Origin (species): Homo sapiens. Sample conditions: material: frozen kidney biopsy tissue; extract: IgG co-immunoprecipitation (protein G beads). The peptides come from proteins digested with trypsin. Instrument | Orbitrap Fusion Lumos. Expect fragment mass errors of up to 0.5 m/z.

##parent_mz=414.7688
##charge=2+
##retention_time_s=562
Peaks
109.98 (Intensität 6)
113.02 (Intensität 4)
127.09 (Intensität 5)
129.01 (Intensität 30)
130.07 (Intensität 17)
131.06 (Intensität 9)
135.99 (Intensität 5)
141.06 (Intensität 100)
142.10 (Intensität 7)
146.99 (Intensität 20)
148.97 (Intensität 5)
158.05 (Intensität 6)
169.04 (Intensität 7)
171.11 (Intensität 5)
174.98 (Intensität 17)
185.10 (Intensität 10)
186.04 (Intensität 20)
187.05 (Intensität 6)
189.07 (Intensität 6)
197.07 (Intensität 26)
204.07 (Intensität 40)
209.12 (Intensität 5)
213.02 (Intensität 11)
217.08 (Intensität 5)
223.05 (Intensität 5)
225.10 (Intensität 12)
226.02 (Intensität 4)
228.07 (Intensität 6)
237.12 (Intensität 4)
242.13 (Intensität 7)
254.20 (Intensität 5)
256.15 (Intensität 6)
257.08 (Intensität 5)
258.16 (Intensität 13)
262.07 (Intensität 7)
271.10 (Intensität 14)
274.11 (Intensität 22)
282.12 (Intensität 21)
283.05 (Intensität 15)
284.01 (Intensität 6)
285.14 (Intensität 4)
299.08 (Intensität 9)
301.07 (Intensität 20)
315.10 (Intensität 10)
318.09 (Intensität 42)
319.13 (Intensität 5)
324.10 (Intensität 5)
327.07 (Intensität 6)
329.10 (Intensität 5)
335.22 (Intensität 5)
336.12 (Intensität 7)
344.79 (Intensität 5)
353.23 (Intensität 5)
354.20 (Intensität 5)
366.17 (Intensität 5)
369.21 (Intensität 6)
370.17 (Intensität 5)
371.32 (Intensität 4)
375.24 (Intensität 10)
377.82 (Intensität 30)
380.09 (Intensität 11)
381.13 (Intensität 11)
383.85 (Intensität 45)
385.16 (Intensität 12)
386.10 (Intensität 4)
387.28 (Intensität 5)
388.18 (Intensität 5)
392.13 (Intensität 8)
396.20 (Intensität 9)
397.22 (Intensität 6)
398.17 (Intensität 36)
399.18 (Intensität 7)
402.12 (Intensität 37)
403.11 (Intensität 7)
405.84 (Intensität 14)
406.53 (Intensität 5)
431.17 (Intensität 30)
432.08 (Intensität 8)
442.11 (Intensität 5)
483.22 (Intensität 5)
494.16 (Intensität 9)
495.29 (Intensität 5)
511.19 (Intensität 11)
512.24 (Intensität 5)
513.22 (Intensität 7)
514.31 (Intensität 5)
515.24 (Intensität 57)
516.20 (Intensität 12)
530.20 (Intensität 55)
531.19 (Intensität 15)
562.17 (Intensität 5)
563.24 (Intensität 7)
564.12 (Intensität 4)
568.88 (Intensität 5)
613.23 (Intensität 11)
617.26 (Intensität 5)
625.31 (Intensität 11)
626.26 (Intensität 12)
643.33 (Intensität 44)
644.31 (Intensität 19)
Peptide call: KGLLELR [55%]; alternatively KGIVNAVK [5%]; alternatively another sequence or form [40%]
More than one sequence is compatible with the scan.
Neutral mass: 827.523 Da
Peak identities (best match): 169.04 = b2-NH3 | 174.98 = y1 | 186.04 = b2 | 271.10 = a3 or y2-NH3 | 282.12 = b3-NH3 | 299.08 = b3 | 405.84 = prec-H2O²⁺ | 530.20 = y4 | 531.19 = y4 iso1 | 625.31 = y5-H2O | 626.26 = y5-NH3 or a6 | 643.33 = y5 | 644.31 = y5 iso1